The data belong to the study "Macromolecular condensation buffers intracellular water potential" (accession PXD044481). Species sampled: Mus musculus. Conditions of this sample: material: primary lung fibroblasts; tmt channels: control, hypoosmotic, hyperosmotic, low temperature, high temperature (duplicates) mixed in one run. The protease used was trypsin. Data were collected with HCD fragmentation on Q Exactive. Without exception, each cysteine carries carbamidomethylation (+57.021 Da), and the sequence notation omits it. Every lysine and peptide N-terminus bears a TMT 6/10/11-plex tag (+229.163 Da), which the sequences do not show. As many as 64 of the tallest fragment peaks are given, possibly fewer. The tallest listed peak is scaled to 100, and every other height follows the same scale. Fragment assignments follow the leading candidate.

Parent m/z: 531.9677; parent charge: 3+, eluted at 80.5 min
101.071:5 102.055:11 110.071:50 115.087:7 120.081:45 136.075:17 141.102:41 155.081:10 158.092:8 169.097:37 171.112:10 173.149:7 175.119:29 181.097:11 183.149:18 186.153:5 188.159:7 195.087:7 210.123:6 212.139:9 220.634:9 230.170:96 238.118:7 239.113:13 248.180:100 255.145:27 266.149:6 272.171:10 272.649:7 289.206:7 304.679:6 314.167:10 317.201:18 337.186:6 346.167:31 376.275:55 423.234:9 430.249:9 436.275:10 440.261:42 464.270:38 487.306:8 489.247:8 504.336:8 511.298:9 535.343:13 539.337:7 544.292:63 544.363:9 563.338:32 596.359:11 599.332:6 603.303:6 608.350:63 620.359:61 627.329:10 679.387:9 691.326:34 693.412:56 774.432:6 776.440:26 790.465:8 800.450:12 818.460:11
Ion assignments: 230.170 -> cleaved tag, 608.350 -> y6, 620.359 -> b4, 120.081 -> immonium F, 440.261 -> y4, 464.270 -> b2, 563.338 -> b3, 175.119 -> y1, 255.145 -> y2-NH3, 776.440 -> y8, 317.201 -> b1, 535.343 -> a3, 800.450 -> b6-H2O, 818.460 -> b6, 436.275 -> a2, 272.171 -> y2, 423.234 -> y4-NH3, 511.298 -> y5, 220.634 -> y4^2, 679.387 -> y7, 158.092 -> y1-NH3, 790.465 -> a6, 289.206 -> a1, 337.186 -> int PAPA, 266.149 -> int PAP, 304.679 -> y6^2
Top candidate: SFVGPTPAPAPAPR - 0.99
PTMs: only the fixed ones; Error: -4.1 ppm; Bonds covered: 11 of 13; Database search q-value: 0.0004; Source protein: Phosphatase and actin regulator 4 (Phactr4, Q501J7); Position in protein: 217-230; Taxon: Mus musculus
Looks chimeric with: EANM(+15.99)PLPGYK (3+), giving 376.275 -> y1, 430.249 -> b2, 539.337 -> y2, 544.292 -> b3, 596.359 -> y3, 691.326 -> b4, 693.412 -> y4